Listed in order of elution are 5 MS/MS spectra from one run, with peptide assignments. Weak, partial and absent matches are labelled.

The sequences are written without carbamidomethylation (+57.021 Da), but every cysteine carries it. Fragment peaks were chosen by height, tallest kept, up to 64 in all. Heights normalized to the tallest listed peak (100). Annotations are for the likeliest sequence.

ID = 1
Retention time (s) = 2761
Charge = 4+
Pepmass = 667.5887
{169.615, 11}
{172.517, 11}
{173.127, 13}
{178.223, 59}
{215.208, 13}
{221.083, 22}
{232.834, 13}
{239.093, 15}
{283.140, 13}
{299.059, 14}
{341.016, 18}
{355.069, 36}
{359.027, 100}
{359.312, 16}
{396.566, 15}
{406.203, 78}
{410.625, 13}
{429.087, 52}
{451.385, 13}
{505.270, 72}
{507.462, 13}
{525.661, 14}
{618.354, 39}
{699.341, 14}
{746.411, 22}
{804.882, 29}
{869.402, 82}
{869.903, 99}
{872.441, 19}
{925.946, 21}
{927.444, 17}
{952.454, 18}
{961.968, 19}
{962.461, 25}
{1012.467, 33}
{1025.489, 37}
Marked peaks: 869.903 (b15++ isotope), 869.402 (b15++), 406.203 (y4), 505.270 (y5), 618.354 (y6), 1025.489 (b18++), 804.882 (b14++), 746.411 (y7), 925.946 (b16++), 952.454 (b17-H2O++)
Interpretation: EGNSLRVDHELTQEEIAQLVGSSR
Confidence in the match: 0.90
PTMs: none
Precursor error: -0.1 ppm
Intensity explained: 45%
Bond coverage: 7 of 23

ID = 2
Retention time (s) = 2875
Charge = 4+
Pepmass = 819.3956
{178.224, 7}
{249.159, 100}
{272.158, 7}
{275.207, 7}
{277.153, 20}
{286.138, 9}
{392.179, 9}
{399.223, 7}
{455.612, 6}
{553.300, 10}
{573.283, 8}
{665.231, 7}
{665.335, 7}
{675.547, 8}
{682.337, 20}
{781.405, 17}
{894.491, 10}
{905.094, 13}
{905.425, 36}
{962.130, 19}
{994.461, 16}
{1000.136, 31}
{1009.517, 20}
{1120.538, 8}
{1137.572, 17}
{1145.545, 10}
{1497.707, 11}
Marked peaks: 249.159 (a2), 905.425 (y23+++ isotope), 1000.136 (y26+++), 277.153 (b2), 682.337 (y5), 1009.517 (y8), 781.405 (y6), 1137.572 (y9), 905.094 (y23+++), 894.491 (y7), 553.300 (y4), 392.179 (b3), 286.138 (internal-LDG), 1120.538 (y9-NH3), 272.158 (internal-GLT), 275.207 (y2), 399.223 (internal-LDGL)
Interpretation: YLDGLTAERTSQNSELNNMQDLVEDYKK
Confidence in the match: 0.90
PTMs: none
Precursor error: +2.2 ppm
Intensity explained: 77%
Bond coverage: 10 of 27

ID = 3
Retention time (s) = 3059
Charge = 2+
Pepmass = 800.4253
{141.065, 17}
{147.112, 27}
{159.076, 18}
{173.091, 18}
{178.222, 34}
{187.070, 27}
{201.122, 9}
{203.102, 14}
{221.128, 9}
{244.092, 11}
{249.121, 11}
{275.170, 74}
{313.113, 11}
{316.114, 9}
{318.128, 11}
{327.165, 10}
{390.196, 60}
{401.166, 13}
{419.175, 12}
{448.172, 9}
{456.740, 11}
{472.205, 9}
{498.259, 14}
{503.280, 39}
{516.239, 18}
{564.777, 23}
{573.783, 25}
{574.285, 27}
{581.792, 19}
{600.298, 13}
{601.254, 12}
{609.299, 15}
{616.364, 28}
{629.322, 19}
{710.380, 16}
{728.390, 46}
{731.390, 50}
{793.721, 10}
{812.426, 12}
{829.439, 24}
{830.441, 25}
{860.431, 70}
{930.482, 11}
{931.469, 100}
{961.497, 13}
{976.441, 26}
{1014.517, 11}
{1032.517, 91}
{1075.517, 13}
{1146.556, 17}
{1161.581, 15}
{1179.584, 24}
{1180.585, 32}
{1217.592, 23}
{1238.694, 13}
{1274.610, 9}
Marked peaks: 574.285 (y11++ isotope), 976.441 (y9), 573.783 (y11++), 1217.592 (y12), 564.777 (y11-H2O++), 1146.556 (y11), 609.299 (y12++), 1075.517 (y10), 600.298 (y12-H2O++), 1274.610 (y13)
Interpretation: LLVGAAVGVGDDAWTR
Confidence in the match: 0.50
Other possibilities: another sequence or form (0.50)
Likely co-fragmented peptide: ADGSGKLVTTTDAFTAEDLLDGAK [z=3] - 147.112 (y1), 187.070 (b2), 244.092 (b3), 275.170 (y3), 390.196 (y4), 503.280 (y5), 516.239 (b6), 616.364 (y6), 629.322 (b7), 728.390 (b8), 731.390 (y7), 829.439 (b9), 860.431 (y8), 931.469 (y9), 1032.517 (y10), 1179.584 (y11)

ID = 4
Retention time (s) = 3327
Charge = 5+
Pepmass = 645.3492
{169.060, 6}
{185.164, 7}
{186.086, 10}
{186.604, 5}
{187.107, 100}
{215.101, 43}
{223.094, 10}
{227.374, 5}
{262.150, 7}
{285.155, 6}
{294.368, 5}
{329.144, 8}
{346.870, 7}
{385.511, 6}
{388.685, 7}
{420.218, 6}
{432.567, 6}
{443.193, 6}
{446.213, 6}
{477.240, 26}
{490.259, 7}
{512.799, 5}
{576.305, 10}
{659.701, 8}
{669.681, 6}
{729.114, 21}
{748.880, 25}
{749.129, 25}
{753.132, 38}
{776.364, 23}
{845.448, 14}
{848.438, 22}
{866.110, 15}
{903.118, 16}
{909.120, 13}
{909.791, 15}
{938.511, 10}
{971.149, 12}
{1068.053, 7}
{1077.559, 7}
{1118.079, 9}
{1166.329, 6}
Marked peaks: 477.240 (y5), 845.448 (b23+++), 576.305 (y6), 420.218 (y4), 512.799 (y10++)
Interpretation: TRQPFQQVIKDAGISVSDIDHVVLVGGSTR
Confidence in the match: 0.60
Other possibilities: another sequence or form (0.40)

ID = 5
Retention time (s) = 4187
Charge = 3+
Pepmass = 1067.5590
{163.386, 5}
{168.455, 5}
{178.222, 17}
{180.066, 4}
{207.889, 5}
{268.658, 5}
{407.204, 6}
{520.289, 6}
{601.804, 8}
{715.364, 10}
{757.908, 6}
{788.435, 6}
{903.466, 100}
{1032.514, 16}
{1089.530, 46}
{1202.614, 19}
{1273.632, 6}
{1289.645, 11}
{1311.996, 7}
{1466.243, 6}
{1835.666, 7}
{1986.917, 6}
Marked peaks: 903.466 (b9), 1089.530 (y10), 1202.614 (b12), 1032.514 (y9), 1289.645 (y12), 715.364 (b15++), 601.804 (b12++), 788.435 (b8), 520.289 (y4), 1273.632 (b13), 407.204 (y3)
Interpretation: SMATGKLVDIGEAVGIVAAQSIGEPGTQLTMR
Confidence in the match: 0.90
PTMs: none
Precursor error: -0.9 ppm
Intensity explained: 76%
Bond coverage: 10 of 31

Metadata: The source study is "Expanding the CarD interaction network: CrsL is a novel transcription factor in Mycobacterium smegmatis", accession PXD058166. The sample was taken from Mycolicibacterium smegmatis. Anti-FLAG M2 resin immunoprecipitation from lysates, elution with 3x FLAG peptide, tryptic digestion; nanoLC on Acclaim PepMap100 50 cm column coupled to Orbitrap Fusion Lumos, label-free. Protein cleavage by trypsin. MS2 spectra: HCD, acquired on Orbitrap Fusion Lumos.